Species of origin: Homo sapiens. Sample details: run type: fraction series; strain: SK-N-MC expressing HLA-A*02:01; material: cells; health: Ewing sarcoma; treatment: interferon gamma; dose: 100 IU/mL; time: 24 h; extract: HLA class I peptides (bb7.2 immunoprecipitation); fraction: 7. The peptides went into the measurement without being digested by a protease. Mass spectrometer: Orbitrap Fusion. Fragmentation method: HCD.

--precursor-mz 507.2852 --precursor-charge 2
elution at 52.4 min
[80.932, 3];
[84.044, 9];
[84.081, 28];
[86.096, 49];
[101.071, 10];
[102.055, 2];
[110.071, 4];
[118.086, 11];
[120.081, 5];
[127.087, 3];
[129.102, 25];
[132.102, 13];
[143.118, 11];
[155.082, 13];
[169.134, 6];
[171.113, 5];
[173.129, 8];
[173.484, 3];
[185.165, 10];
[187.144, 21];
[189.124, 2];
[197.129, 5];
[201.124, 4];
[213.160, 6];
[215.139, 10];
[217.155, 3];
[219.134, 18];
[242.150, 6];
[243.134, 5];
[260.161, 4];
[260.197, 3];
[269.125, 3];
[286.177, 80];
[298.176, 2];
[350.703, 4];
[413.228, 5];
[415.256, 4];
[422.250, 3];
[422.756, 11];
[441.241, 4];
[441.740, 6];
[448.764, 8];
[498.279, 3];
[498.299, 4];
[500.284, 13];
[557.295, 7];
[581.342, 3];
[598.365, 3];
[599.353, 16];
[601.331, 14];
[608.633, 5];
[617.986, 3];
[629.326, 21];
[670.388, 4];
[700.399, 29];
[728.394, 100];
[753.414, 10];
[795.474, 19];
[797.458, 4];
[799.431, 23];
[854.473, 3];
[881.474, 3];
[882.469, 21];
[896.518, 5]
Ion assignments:
| m/z | ion |
|---|---|
| 132.102 | y1 |
| 189.124 | y2 |
| 286.177 | y3 |
| 670.388 | y6 |
| 799.431 | y7 |
| 215.139 | b2 |
| 500.284 | b4 |
| 629.326 | b5 |
| 728.394 | b6 |
| 413.228 | b7 2+ |
| 882.469 | b8 |
| 441.740 | b8 2+ |
| 171.113 | y2-H2O |
| 197.129 | b2-H2O |
| 187.144 | a2 |
| 601.331 | a5 |
| 700.399 | a6 |
| 854.473 | a8 |
| 498.279 | parent-H2O 2+ |
| 127.087 | internal-PG-CO |
| 155.082 | internal-PG |
| 243.134 | internal-LE |
| 84.044 | imm. E-H2O |
| 86.096 | imm. L/I |
| 102.055 | imm. E |
Peptide candidates: {"TLEREVPGI": 0.99}
Mods: none; Monoisotopic mass: 1012.5553 Da; Intensity explained: 62%; Bond coverage: 7 of 8; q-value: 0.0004; From protein: Nck-associated protein 5-like (NCKAP5L, Q9HCH0); Residues: 1175-1183; Taxon: Homo sapiens; Order not fixed by the main ion series: T1-L2